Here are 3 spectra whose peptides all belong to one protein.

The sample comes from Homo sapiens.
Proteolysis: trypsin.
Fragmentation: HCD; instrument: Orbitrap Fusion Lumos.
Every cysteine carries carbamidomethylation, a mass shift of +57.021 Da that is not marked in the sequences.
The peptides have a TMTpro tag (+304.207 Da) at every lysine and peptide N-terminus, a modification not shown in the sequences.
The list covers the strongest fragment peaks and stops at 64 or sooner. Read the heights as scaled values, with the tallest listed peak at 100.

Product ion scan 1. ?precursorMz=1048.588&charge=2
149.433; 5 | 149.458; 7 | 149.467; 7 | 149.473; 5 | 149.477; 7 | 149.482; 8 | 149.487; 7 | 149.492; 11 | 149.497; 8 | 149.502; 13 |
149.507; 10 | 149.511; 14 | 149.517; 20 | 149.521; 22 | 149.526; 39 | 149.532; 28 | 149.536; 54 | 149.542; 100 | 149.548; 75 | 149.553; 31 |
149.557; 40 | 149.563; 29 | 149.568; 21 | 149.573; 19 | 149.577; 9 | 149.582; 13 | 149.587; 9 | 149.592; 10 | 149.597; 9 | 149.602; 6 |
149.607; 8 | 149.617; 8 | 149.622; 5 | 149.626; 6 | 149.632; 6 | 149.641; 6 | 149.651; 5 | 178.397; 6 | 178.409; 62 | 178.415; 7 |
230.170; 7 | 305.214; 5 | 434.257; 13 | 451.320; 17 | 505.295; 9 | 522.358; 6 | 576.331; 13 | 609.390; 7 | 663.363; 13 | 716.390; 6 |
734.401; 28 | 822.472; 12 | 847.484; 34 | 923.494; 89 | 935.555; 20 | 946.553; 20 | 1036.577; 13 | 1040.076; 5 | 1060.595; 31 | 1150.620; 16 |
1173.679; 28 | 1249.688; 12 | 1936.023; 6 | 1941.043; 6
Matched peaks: 305.214 (intact tag), 434.257 (b1), 451.320 (y1), 505.295 (b2), 522.358 (y2), 576.331 (b3), 609.390 (y3), 663.363 (b4), 716.390 (b5-H2O), 734.401 (b5), 847.484 (b6), 923.494 (y6), 946.553 (b7), 1036.577 (y7), 1040.076 (precursor-NH3²⁺), 1060.595 (b8), 1150.620 (y8), 1173.679 (b9), 1249.688 (y9)
Proposed sequence: EAASAIVNLPGCSAK (confidence 0.99)

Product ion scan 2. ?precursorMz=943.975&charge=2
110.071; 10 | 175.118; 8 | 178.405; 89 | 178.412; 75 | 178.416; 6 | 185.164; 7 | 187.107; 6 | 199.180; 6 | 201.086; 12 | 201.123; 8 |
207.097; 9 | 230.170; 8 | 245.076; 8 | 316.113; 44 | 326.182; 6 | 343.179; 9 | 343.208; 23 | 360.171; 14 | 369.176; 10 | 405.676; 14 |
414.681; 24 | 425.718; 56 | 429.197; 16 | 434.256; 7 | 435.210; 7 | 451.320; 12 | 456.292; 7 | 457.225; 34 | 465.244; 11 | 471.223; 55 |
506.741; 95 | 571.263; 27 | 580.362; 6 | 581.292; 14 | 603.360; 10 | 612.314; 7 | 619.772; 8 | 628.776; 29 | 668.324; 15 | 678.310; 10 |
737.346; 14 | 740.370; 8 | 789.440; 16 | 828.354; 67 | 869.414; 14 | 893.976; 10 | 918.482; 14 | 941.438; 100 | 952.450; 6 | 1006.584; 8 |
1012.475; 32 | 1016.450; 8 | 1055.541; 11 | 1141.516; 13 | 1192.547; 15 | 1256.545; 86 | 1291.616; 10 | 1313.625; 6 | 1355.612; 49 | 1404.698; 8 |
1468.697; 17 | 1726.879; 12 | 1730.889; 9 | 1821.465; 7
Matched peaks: 207.097 (y2), 316.113 (internal-AED), 429.197 (internal-IAED), 434.256 (b1), 457.225 (internal-EDVI), 581.292 (b2), 668.324 (b3), 828.354 (b4), 941.438 (b5), 1012.475 (b6), 1141.516 (b7), 1192.547 (b8-CH4SO), 1256.545 (b8), 1291.616 (b9-CH4SO), 1355.612 (b9), 1404.698 (b10-CH4SO), 1468.697 (b10)
Proposed sequence: EM(ox)SCIAEDVIIVTS (confidence 0.99)

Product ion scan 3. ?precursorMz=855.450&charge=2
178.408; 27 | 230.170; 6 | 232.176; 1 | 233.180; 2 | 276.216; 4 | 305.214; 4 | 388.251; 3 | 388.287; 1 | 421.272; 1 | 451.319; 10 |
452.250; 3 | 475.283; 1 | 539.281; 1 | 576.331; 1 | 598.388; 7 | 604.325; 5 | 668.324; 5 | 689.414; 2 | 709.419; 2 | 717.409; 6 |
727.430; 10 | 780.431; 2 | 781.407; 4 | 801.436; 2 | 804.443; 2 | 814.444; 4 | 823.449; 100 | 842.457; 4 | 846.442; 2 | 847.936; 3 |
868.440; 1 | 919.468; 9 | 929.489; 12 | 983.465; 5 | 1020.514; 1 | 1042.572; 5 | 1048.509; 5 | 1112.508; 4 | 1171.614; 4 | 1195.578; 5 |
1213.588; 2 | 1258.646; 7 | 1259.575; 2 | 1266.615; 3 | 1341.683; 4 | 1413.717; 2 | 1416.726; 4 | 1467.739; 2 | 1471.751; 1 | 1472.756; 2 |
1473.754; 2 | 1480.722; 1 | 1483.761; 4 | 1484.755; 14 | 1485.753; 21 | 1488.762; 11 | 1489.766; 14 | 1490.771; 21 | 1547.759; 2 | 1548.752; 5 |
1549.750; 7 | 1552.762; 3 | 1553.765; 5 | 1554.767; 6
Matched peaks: 305.214 (intact tag), 451.319 (y1), 452.250 (b1), 475.283 (b2-CH4SO), 539.281 (b2), 598.388 (y2), 604.325 (b3-CH4SO), 668.324 (b3), 709.419 (y3-H2O), 717.409 (b4-CH4SO), 727.430 (y3), 781.407 (b4), 804.443 (b5-CH4SO), 823.449 (precursor-CH4SO²⁺), 842.457 (y4), 846.442 (precursor-H2O²⁺), 868.440 (b5), 919.468 (b6-CH4SO), 929.489 (y5), 983.465 (b6), 1042.572 (y6), 1048.509 (b7-CH4SO), 1112.508 (b7), 1171.614 (y7), 1195.578 (b8-CH4SO), 1258.646 (y8), 1259.575 (b8)
Proposed sequence: M(ox)SEISDEFK (confidence 0.99)

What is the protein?
Coatomer subunit gamma-1 (COPG1, Q9Y678).

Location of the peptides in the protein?
EMSCIAEDVIIVTS (94-107), EAASAIVNLPGCSAK (269-283), MSEISDEFK (368-376).

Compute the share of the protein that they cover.
4% of the protein: 38 of 874 residues.